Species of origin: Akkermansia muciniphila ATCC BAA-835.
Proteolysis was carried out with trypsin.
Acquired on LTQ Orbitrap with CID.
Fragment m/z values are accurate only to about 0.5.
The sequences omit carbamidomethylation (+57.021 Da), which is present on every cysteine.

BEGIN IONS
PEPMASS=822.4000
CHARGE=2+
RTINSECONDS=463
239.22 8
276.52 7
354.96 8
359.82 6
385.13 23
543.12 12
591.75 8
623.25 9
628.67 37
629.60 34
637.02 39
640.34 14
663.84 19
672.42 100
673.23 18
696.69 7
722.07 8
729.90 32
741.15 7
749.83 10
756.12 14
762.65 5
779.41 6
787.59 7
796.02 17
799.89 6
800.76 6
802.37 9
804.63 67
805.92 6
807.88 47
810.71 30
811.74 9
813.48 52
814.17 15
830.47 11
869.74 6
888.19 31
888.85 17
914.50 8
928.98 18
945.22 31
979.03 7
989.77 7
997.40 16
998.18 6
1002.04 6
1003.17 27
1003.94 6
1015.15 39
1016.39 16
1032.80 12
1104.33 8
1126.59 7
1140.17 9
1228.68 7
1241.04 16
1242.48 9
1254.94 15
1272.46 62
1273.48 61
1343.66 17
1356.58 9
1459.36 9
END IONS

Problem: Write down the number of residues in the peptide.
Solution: 16 amino acid residues.

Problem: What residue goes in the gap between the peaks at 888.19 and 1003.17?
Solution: Observed 114.98, residue mass 115.03, matched to aspartate (D).

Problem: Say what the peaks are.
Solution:
ion	m/z
b4-NH3	354.96
y3-H2O	385.13
b7-H2O	623.25
y12²⁺	637.02
y13²⁺	672.42
y14²⁺	729.90
b8	756.12
p-H2O²⁺	813.48
p-NH3²⁺	814.17
y8	888.19
b11-H2O	997.40
y9	1003.17
b11	1015.15
y10	1104.33
y12	1272.46
y12+i	1273.48
y13	1343.66

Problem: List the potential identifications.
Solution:
* GQDAPATDSATPEKQK (almost certain, 99%)

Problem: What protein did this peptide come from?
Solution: Uncharacterized protein (Amuc_1704, B2UMG6), residues 484 to 499.

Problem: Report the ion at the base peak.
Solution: The peak at m/z 672.42 comes from y13²⁺, that is, the last 13 residues (APATDSATPEKQK), charge 2+.

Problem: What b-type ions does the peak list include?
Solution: b8 and b11.